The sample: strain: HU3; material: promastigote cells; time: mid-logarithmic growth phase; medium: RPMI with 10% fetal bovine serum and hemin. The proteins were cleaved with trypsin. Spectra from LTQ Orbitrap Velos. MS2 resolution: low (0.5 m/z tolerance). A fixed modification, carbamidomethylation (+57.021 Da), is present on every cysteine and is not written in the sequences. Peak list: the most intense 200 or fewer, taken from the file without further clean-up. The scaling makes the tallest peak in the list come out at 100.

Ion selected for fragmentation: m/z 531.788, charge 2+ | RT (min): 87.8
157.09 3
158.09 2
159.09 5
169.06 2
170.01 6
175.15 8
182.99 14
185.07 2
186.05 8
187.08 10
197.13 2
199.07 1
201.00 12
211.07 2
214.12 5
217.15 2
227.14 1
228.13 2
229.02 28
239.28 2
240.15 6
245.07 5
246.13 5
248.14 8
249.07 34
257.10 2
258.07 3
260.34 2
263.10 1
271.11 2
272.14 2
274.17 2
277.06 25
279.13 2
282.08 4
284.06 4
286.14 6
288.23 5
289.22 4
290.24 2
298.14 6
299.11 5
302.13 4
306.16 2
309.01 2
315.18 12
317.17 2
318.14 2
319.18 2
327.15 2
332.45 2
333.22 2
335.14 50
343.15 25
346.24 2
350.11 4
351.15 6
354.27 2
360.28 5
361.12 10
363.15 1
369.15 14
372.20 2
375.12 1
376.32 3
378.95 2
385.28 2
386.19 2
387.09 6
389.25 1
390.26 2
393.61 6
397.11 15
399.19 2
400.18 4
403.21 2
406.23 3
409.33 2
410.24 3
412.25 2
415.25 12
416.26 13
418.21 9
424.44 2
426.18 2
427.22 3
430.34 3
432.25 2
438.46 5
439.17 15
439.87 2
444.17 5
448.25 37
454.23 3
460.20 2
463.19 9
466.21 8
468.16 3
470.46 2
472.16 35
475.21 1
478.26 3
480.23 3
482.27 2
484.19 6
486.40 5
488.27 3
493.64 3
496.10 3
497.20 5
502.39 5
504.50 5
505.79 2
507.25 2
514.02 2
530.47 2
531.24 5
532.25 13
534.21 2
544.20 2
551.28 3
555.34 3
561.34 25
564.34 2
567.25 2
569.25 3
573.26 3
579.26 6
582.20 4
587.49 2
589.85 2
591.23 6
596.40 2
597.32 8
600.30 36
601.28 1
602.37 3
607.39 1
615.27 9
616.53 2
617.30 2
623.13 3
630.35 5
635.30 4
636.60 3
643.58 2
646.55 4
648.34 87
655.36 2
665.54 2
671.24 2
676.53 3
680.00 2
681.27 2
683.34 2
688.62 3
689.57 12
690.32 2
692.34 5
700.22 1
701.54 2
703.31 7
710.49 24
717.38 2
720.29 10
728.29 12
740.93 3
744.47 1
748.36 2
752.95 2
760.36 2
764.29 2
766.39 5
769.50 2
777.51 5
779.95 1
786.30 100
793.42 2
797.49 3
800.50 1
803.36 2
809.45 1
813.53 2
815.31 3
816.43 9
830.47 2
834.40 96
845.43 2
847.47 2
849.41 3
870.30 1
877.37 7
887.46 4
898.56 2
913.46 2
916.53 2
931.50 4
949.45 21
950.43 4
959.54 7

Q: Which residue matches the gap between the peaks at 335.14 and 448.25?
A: The residue mass of leucine or isoleucine (L/I) is 113.08, which matches the gap of 113.11.

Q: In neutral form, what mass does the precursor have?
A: 1061.561 Da, obtained as 2 × (m/z − 1.00728).

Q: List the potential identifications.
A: LDGESILSTK (confidence 99%)

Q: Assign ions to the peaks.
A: y2 = 248.14, y3 = 335.14, y4 = 448.25, y5 = 561.34, y6 = 648.34, y8 = 834.40, y8(2+) = 418.21, y9 = 949.45, b2 = 229.02, b3 = 286.14, b4 = 415.25, b6 = 615.27, b7 = 728.29, b8 = 815.31, y3-18 = 317.17, y6-18 = 630.35, y8-18 = 816.43, y9-18(2+) = 466.21, b2-18 = 211.07, b4-18 = 397.11, b5-18 = 484.19, b6-18 = 597.32, a2 = 201.00, a3 = 258.07, y9+i = 950.43

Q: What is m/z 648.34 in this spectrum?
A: m/z 648.34 is assigned as y6, that is, the last 6 residues (SILSTK), charge 1+.

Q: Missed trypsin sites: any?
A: No, none.

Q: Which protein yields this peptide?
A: CCT-theta (CGC21_38830, A0A3Q8II90), residues 202 to 211 (shared; other genes: 1).